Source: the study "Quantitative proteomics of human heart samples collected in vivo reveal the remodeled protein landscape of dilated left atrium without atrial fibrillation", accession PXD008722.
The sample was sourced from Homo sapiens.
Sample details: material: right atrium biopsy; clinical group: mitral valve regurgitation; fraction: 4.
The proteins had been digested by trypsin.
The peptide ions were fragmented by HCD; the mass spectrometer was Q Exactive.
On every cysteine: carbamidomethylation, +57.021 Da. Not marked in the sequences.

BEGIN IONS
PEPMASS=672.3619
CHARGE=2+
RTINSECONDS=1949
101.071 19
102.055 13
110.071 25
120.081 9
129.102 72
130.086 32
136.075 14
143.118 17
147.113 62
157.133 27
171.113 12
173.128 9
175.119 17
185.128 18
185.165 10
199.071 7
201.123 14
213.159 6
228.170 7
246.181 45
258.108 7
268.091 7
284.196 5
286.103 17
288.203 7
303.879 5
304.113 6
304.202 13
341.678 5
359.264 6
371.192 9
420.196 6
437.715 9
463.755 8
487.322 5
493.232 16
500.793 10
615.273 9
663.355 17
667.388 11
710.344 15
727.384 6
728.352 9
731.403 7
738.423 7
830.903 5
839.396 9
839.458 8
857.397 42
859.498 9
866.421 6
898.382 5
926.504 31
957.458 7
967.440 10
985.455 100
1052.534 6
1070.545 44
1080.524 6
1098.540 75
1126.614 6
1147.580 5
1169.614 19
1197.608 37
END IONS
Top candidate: EVDRDIEQIVK
Confidence: very high
Other candidates: nothing close
Mods: none; Elemental formula: C57H98N16O21; Calculated mass: 1342.7092 Da; Cleavages seen: 7 of 10; Protein's organism: Homo sapiens; Observed mass: 1342.709 Da; Order not fixed by the main ion series: E1-D3, R4-D5
Peak identities: 985.46 [b(8)], 1098.54 [b(9)], 129.10 [y(1)-H2O], 147.11 [y(1)], 246.18 [y(2)], 1070.55 [a(9)], 857.40 [b(7)], 1197.61 [b(10)], 130.09 [y(1)-NH3], 1169.61 [a(10)], 101.07 [imm. Q], 663.36 [precursor-H2O(2+)], 493.23 [b(8)(2+)], 710.34 [b(6)-H2O], 201.12 [a(2)], 102.06 [a(1)], 967.44 [b(8)-H2O], 500.79 [y(8)(2+)], 185.17 [int(IV-CO)], 371.19 [int(IEQ)], 615.27 [b(5)], 728.35 [b(6)], 258.11 [int(EQ)], 228.17 [y(2)-H2O], 957.46 [a(8)], 213.16 [int(IV)], 420.20 [b(7)-H2O(2+)], 359.26 [y(3)], 1080.52 [b(9)-H2O], 487.32 [y(4)]